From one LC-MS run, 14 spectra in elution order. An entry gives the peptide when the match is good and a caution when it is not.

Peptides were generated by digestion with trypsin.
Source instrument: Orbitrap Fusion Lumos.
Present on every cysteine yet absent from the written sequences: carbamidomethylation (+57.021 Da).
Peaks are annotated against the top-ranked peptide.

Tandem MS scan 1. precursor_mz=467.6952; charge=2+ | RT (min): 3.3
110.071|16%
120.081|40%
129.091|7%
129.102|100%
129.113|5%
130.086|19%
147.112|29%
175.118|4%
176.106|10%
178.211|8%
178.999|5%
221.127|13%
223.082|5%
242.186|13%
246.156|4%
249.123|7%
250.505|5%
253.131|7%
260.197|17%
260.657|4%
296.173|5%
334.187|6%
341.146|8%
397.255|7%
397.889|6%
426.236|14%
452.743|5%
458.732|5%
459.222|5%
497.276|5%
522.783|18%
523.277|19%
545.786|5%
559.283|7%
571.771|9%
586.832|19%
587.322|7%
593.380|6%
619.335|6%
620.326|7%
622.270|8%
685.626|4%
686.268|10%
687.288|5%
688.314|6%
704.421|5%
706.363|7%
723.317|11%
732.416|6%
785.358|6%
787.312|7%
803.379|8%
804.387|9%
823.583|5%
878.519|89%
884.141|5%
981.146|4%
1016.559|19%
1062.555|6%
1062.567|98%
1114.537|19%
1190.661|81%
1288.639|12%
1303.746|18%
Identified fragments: 147.112: y1, 686.268: y5, 787.312: y6, 249.123: b2, 129.102: y1-H2O, 130.086: y1-NH3, 622.270: y5-CH4SO, 723.317: y6-CH4SO, 221.127: a2, 120.081: imm F
Best hit: FTNM[+15.9949]M[+15.9949]MK 35% or FTNM[+15.9949]MM[+15.9949]K 35% or FTNMM[+15.9949]M[+15.9949]K 20%
Too few site-determining ions to place the modification firmly.
Observed mass: 933.376 Da

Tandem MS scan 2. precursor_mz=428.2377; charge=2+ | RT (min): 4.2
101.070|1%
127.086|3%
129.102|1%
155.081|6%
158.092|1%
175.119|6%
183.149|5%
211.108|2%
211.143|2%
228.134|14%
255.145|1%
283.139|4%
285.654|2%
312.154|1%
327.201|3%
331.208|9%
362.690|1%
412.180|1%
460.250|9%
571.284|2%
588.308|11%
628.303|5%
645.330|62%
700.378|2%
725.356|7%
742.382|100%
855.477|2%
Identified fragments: 175.119: y1, 331.208: y3, 460.250: y4, 588.308: y5, 645.330: y6, 742.382: y7, 211.143: b2, 158.092: y1-NH3, 571.284: y5-NH3, 285.654: y5-H2O 2+, 628.303: y6-NH3, 725.356: y7-NH3, 362.690: y7-H2O 2+, 183.149: a2, 127.086: internal PG-CO, 155.081: internal PG, 283.139: internal PGQ, 412.180: internal PGQE, 101.070: imm Q
Best hit: LPGQEGVR 99%
Observed mass: 854.461 Da

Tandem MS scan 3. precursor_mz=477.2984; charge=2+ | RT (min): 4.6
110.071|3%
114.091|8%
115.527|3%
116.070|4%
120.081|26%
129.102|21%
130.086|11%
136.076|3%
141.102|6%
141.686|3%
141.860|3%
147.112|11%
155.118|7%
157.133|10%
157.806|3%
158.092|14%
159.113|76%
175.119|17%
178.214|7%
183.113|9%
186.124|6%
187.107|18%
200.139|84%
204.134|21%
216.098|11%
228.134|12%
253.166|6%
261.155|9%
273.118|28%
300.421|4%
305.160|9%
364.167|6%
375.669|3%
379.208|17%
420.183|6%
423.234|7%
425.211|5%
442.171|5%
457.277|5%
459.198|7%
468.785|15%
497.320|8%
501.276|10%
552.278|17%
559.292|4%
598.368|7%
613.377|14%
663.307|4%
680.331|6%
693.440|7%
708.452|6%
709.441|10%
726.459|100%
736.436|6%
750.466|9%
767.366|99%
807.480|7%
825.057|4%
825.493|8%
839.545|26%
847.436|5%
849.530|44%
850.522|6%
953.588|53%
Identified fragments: 147.112: y1, 204.134: y2, 261.155: y3, 457.277: y5, 613.377: y6, 726.459: y7, 839.545: y8, 228.134: b2, 497.320: b4, 693.440: b6, 750.466: b7, 807.480: b8, 129.102: y1-H2O, 130.086: y1-NH3, 186.124: y2-H2O, 187.107: y2-NH3, 709.441: y7-NH3, 200.139: a2, 468.785: precursor-NH3 2+, 953.588: precursor
Best hit: NILRPVGGK 99%
Observed mass: 952.582 Da

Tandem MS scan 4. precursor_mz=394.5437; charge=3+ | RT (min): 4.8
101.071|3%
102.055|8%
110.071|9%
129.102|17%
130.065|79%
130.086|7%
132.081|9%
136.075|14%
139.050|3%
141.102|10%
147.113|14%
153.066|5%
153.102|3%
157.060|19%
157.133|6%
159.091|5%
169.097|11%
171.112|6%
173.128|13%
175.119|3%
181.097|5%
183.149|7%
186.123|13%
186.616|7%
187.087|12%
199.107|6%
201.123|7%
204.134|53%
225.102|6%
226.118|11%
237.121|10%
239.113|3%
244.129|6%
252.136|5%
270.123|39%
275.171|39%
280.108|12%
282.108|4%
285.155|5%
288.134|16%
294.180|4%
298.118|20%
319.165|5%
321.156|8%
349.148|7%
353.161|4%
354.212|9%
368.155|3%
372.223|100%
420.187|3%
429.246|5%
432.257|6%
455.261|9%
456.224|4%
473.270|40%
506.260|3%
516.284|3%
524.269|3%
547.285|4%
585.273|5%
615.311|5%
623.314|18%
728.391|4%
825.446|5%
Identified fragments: 147.113: y1, 615.311: y5, 728.391: y6, 825.446: y7, 129.102: y1-H2O, 130.086: y1-NH3, 102.055: imm E, 110.071: imm H
Best hit: NELPLTHETK 90%
Observed mass: 1180.609 Da

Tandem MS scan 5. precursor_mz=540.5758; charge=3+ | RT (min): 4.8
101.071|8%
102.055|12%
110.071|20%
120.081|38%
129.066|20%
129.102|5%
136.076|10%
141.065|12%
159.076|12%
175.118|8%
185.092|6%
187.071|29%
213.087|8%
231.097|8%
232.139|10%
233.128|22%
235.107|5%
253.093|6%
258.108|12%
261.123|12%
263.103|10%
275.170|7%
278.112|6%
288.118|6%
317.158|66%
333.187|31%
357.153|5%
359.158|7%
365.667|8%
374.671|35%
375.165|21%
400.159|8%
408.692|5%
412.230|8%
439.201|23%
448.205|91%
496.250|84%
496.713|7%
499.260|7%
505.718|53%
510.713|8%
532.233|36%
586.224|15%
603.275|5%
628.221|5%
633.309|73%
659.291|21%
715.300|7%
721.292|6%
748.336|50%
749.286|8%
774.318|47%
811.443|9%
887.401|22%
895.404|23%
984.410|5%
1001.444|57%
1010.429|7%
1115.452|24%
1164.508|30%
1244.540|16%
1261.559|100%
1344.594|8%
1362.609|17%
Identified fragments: 275.170: y2, 412.230: y3, 499.260: y4, 659.291: y5, 774.318: y6, 887.401: y7, 1001.444: y8, 1164.508: y9, 1261.559: y10, 1362.609: y11, 129.066: b2, 258.108: b3, 359.158: b4, 129.102: y1-H2O, 984.410: y8-NH3, 1244.540: y10-NH3, 1344.594: y11-H2O, 715.300: b7-H2O, 101.071: a2, 288.118: internal GET, 375.165: internal PYN, 603.275: internal PYNID, 102.055: imm E, 110.071: imm H, 136.076: imm Y
Best hit: AGETPYNIDCSHQK 99%
Observed mass: 1618.706 Da

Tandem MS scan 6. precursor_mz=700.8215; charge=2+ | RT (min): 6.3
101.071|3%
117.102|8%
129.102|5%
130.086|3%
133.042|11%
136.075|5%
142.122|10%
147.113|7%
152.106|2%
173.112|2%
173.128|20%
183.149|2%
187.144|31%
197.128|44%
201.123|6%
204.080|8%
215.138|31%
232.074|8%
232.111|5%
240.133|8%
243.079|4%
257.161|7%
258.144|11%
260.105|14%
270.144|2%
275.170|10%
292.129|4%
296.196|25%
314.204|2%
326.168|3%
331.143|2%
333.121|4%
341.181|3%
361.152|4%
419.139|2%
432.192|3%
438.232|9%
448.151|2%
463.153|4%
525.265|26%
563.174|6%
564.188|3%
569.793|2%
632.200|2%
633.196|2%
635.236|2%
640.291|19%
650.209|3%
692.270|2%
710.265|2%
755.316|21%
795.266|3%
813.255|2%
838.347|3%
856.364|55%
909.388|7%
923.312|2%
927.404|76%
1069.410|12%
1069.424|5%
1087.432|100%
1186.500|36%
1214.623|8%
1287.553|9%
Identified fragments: 147.113: y1, 275.170: y2, 438.232: y3, 525.265: y4, 640.291: y5, 755.316: y6, 856.364: y7, 927.404: y8, 1087.432: y9, 1186.500: y10, 1287.553: y11, 215.138: b2, 314.204: b3, 129.102: y1-H2O, 130.086: y1-NH3, 257.161: y2-H2O, 258.144: y2-NH3, 838.347: y7-H2O, 909.388: y8-H2O, 1069.424: y9-H2O, 197.128: b2-H2O, 296.196: b3-H2O, 187.144: a2, 173.128: internal TV-CO, 201.123: internal TV, 204.080: internal CA-CO, 232.074: internal CA, 232.111: internal VC-CO, 260.105: internal VC, 292.129: internal YQ, 331.143: internal VCA, 333.121: internal CAT, 361.152: internal TVC, 419.139: internal TDDS, 432.192: internal TVCA, 448.151: internal CATD, 101.071: imm Q, 133.042: imm C(cam), 136.075: imm Y
Best hit: ITVCATDDSYQK 99%
Observed mass: 1399.628 Da

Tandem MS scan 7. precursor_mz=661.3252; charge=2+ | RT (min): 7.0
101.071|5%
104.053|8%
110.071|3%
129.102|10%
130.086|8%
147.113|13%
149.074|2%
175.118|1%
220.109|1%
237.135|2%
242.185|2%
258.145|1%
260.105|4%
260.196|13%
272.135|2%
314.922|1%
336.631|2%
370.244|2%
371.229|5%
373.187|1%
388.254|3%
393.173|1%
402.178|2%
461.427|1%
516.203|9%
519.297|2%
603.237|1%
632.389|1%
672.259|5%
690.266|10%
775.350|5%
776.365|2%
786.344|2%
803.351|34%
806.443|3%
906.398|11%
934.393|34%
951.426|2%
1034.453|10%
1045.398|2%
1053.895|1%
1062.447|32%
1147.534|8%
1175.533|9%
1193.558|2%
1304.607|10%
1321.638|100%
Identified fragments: 147.113: y1, 260.196: y2, 388.254: y3, 519.297: y4, 806.443: y7, 272.135: b2, 516.203: b4, 603.237: b5, 690.266: b6, 803.351: b7, 402.178: b7 2+, 934.393: b8, 1062.447: b9, 1175.533: b10, 129.102: y1-H2O, 130.086: y1-NH3, 242.185: y2-H2O, 370.244: y3-H2O, 371.229: y3-NH3, 1147.534: y10-H2O, 672.259: b6-H2O, 336.631: b6-H2O 2+, 393.173: b7-H2O 2+, 775.350: a7, 906.398: a8, 1034.453: a9, 1321.638: precursor, 260.105: internal MQ, 373.187: internal LMQ, 101.071: imm Q, 104.053: imm M
Best hit: RDEDSSLMQLK 99%
Observed mass: 1320.636 Da

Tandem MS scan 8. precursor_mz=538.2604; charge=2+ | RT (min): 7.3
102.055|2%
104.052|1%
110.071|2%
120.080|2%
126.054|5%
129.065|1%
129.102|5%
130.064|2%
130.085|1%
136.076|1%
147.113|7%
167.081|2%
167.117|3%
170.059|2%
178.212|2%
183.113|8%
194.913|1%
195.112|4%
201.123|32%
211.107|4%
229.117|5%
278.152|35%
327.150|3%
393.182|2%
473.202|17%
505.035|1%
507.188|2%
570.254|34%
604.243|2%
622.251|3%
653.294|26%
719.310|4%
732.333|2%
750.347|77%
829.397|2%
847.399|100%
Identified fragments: 147.113: y1, 278.152: y2, 393.182: y3, 653.294: y5, 327.150: y5 2+, 750.347: y6, 847.399: y7, 229.117: b2, 129.102: y1-H2O, 130.085: y1-NH3, 732.333: y6-H2O, 211.107: b2-H2O, 102.055: a1, 201.123: a2, 167.117: internal PP-CO, 195.112: internal PP, 473.202: internal PPYD, 507.188: internal PYDM, 570.254: internal PPPYD, 604.243: internal PPYDM, 104.052: imm M, 136.076: imm Y
Best hit: EVPPPYDMK 99%
Observed mass: 1074.506 Da

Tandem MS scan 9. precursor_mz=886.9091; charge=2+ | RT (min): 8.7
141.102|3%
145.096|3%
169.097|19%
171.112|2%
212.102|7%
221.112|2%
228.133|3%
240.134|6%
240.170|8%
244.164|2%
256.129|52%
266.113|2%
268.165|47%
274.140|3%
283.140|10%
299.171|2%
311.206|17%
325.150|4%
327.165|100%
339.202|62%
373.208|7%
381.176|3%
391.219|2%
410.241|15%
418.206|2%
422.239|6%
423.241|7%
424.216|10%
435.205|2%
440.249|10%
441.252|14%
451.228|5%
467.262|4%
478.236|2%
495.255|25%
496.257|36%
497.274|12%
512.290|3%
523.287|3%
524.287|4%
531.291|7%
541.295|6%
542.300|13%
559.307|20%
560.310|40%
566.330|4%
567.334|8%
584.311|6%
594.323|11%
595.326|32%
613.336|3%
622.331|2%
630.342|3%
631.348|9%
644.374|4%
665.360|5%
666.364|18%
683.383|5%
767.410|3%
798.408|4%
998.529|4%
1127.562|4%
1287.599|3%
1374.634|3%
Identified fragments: 497.274: y5, 584.311: y6, 683.383: y7, 798.408: y8, 998.529: y10, 1127.562: y11, 1287.599: y12, 1374.634: y13, 665.360: y7-H2O, 666.364: y7-NH3, 381.176: b4-H2O
Best hit: EAPTSCESLDVSPPGAR 90%
Observed mass: 1771.804 Da

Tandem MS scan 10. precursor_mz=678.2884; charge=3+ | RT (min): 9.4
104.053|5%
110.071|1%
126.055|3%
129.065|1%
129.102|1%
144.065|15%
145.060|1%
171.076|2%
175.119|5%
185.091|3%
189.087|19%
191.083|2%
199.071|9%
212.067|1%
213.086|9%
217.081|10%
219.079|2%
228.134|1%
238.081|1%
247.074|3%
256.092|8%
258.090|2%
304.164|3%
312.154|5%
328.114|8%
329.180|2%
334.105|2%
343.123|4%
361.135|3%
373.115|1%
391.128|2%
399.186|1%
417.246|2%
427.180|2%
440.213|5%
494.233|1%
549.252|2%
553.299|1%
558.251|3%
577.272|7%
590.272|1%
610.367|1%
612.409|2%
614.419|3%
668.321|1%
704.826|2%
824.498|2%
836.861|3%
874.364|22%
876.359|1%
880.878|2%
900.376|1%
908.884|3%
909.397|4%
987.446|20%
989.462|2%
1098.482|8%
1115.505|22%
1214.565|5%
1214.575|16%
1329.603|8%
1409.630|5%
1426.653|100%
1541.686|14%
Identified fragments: 175.119: y1, 304.164: y2, 417.246: y3, 577.272: y4, 874.364: y6, 987.446: y7, 494.233: y7 2+, 1115.505: y8, 558.251: y8 2+, 1214.575: y9, 1329.603: y10, 1426.653: y11, 1541.686: y12, 836.861: y13 2+, 908.884: y15 2+, 217.081: b2, 361.135: b4, 1098.482: y8-NH3, 549.252: y8-H2O 2+, 1409.630: y11-NH3, 704.826: y11-H2O 2+, 900.376: y15-NH3 2+, 199.071: b2-H2O, 256.092: b3-H2O, 343.123: b4-H2O, 189.087: a2, 145.060: internal GS, 185.091: internal DP-CO, 191.083: internal SM-CO, 213.086: internal DP, 219.079: internal SM, 228.134: internal VQ, 247.074: internal MD, 312.154: internal PDV, 328.114: internal DPD, 334.105: internal SMD, 391.128: internal GSMD, 427.180: internal DPDV, 440.213: internal PDVQ, 553.299: internal PDVQL, 104.053: imm M, 110.071: imm H
Best hit: DTGSMDPDVQLCHCIER 99%
Observed mass: 2031.843 Da

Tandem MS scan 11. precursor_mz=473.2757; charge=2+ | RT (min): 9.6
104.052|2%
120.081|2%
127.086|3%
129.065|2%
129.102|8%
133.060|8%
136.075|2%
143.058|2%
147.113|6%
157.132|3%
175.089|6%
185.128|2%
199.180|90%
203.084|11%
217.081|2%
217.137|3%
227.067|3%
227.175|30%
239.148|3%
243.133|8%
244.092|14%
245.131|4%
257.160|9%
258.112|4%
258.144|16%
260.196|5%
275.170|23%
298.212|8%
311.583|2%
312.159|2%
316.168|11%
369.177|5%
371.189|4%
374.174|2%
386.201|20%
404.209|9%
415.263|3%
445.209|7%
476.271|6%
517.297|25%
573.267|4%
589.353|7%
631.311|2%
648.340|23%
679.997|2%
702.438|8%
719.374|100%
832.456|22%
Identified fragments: 147.113: y1, 275.170: y2, 404.209: y3, 517.297: y4, 648.340: y5, 719.374: y6, 832.456: y7, 227.175: b2, 298.212: b3, 129.102: y1-H2O, 257.160: y2-H2O, 258.144: y2-NH3, 386.201: y3-H2O, 631.311: y5-NH3, 199.180: a2, 157.132: internal LA-CO, 175.089: internal AM-CO, 185.128: internal LA, 203.084: internal AM, 217.137: internal ML-CO, 243.133: internal LE, 245.131: internal ML, 316.168: internal LAM, 371.189: internal LEQ, 374.174: internal MLE, 445.209: internal AMLE, 104.052: imm M
Best hit: LLAMLEQK 99%
Observed mass: 944.537 Da

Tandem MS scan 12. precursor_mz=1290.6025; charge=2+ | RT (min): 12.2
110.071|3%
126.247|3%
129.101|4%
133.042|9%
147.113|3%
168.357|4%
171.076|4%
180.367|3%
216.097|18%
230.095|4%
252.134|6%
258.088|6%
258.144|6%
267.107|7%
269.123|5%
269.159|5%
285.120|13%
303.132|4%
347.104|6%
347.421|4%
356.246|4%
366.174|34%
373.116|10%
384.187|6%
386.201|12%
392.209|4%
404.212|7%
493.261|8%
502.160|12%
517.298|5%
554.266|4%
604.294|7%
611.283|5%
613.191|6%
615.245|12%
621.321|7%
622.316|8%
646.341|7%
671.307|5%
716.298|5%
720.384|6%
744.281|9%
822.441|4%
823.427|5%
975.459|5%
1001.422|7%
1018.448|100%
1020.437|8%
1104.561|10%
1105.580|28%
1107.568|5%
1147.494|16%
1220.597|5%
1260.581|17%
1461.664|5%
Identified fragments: 147.113: y1, 404.212: y3, 517.298: y4, 646.341: y5, 1018.448: y8, 1147.494: y9, 1260.581: y10, 216.097: b2, 303.132: b3, 129.101: y1-H2O, 258.144: y2-NH3, 386.201: y3-H2O, 1001.422: y8-NH3, 285.120: b3-H2O, 384.187: b4-H2O, 373.116: internal PCD, 502.160: internal EPCD, 615.245: internal PCDEI, 133.042: imm C(cam)
Best hit: NTSVGSTSTGVESILEPCDEIEQK 90%
Observed mass: 2579.190 Da

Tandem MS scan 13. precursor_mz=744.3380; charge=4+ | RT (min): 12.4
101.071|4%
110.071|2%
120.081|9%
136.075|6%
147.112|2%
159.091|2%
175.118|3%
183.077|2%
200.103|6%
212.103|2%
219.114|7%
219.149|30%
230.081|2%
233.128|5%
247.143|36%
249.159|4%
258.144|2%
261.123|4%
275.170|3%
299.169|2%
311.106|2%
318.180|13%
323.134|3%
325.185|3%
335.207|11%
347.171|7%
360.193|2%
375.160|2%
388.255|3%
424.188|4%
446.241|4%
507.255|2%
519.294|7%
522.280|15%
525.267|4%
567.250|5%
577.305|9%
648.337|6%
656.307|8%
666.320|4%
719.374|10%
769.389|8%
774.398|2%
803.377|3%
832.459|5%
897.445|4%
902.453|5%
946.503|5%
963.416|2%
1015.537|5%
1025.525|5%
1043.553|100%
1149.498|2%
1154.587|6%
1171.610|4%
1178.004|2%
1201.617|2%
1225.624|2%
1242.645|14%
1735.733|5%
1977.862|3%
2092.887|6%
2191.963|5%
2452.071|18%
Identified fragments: 175.118: y1, 567.250: y4, 666.320: y5, 803.377: y6, 963.416: y7, 1735.733: y13, 1977.862: y15, 2092.887: y16, 2191.963: y17, 1178.004: y18 2+, 2452.071: y19, 424.188: b3, 360.193: b3-CH4SO, 719.374: b6-CH4SO, 249.159: a2, 101.071: imm Q, 110.071: imm H, 136.075: imm Y, 159.091: imm W
Best hit: LYM[+15.9949]VPYVDLEHQGTYWCHVYNDR 99%
Observed mass: 2973.323 Da

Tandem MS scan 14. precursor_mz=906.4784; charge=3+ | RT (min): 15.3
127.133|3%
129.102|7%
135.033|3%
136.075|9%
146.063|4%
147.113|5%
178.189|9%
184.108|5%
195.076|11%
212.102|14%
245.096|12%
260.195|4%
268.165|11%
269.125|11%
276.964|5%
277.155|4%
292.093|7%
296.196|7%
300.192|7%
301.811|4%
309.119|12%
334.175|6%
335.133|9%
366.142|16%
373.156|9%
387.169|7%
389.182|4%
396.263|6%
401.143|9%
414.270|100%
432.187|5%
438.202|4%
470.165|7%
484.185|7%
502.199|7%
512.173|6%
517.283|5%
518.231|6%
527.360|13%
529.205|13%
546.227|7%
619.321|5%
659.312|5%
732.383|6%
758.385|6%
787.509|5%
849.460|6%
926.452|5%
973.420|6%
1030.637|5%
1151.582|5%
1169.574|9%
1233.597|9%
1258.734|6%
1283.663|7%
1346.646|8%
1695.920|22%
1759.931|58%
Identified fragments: 147.113: y1, 260.195: y2, 414.270: y4, 527.360: y5, 787.509: y7, 1030.637: y9, 1258.734: y11, 1759.931: y15, 212.102: b2, 546.227: b5, 659.312: b6, 758.385: b7, 129.102: y1-H2O, 300.192: y3-NH3, 396.263: y4-H2O, 1695.920: y15-CH4SO, 195.076: b2-NH3, 309.119: b3-NH3, 366.142: b4-NH3, 529.205: b5-NH3, 184.108: a2, 518.231: a5, 245.096: internal PM[+15.9949], 268.165: internal IPG, 269.125: internal PNG, 277.155: internal YL, 334.175: internal GYL, 335.133: internal NGY, 373.156: internal PM[+15.9949]Q, 432.187: internal PNGY, 502.199: internal PM[+15.9949]QE, 136.075: imm Y
Best hit: NPNGYLVSIPM[+15.9949]QELDDKFIIPGLK 99%
Observed mass: 2716.413 Da